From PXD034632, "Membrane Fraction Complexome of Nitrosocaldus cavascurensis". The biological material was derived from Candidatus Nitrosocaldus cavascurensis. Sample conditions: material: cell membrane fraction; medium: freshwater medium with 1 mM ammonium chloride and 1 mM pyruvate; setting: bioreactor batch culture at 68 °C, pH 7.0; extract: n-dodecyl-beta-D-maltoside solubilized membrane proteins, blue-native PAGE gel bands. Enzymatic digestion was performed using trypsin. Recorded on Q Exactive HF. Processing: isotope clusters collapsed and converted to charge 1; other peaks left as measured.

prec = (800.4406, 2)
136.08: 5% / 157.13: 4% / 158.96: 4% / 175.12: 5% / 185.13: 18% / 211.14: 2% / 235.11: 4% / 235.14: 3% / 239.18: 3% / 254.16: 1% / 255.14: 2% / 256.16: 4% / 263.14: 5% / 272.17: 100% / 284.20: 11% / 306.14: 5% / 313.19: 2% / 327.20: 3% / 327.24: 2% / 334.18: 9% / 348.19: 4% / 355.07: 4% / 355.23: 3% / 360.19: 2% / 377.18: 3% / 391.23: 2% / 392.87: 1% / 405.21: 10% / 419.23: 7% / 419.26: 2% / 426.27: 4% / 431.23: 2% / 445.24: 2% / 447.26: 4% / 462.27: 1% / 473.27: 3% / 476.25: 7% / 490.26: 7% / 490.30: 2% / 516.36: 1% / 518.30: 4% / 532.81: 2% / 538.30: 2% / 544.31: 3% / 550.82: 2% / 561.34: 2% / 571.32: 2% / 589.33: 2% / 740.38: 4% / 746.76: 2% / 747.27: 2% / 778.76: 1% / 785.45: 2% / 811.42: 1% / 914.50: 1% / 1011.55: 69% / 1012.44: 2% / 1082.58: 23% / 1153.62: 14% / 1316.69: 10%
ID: LAVYAAPETILADPR (near certain, 99%)
Modified residues: none | Calculated monoisotopic mass: 1598.8668 Da | Precursor error: -0.1 ppm | Intensity explained: 76% | Cleavages seen: 10 of 14 | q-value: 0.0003 | Protein: Uncharacterized protein (NCAV_1336, A0A2K5AS89) | Residues: 166-180 | Taxon: Candidatus Nitrosocaldus | Observed mass: 1598.867 Da
Ions assigned: Y immonium 136.08 | a2 157.13 | y1 175.12 | b2 185.13 | int YA 235.11 | int VY-CO 235.14 | y2-H2O 254.16 | y2-NH3 255.14 | int VY 263.14 | y2 272.17 | b3 284.20 | int YAA 306.14 | int AVY 334.18 | int AVYA 405.21 | b4 447.26 | a5 490.30 | b5 518.30 | a6 561.34 | y5 571.32 | b6 589.33 | y7 785.45 | y8 914.50 | y9 1011.55 | y10 1082.58 | y11 1153.62 | y12 1316.69